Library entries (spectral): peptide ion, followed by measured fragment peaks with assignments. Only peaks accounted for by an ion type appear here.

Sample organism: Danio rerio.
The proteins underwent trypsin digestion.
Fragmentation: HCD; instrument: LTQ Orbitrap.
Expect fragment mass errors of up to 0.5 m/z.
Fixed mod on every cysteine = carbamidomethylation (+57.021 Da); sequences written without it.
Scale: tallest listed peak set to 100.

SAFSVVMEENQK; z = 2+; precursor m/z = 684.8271
120.18 27 "imm(F)"
131.12 21 "a2"
147.19 15 "y1"
159.07 27 "b2"
306.20 21 "b3"
375.19 38 "b4-H2O"
474.21 22 "b5-H2O"
518.27 19 "y4"
573.26 15 "b6-H2O"
647.33 29 "y5"
676.03 23 "prec-H2O 2+"
778.32 78 "y6"
779.42 19 "y6 iso1"
877.35 100 "y7"
878.30 37 "y7 iso1"
976.51 32 "y8"
977.54 12 "y8 iso1"
1063.46 40 "y9"
1064.46 24 "y9 iso1"
P(correct): 0.99

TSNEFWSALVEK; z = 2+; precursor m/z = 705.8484
129.10 31 "y1-H2O"
276.20 33 "y2"
375.39 33 "y3"
488.46 52 "y4"
559.26 47 "y5"
646.32 87 "y6"
832.47 69 "y7"
979.60 100 "y8"
P(correct): 0.99

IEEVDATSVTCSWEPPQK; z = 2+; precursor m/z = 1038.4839
215.28 9 "a2"
243.19 14 "b2"
257.21 12 "y2-H2O"
372.19 22 "b3 or y3"
469.25 100 "y4"
470.29 38 "y4 iso1"
598.34 12 "y5"
616.42 10 "y10 2+"
1132.63 36 "y9"
1133.58 14 "y9 iso1"
1231.53 22 "y10"
1232.60 9 "y10 iso1"
1318.62 11 "y11"
1319.73 11 "y11 iso1"
1605.81 9 "y14"
P(correct): 0.99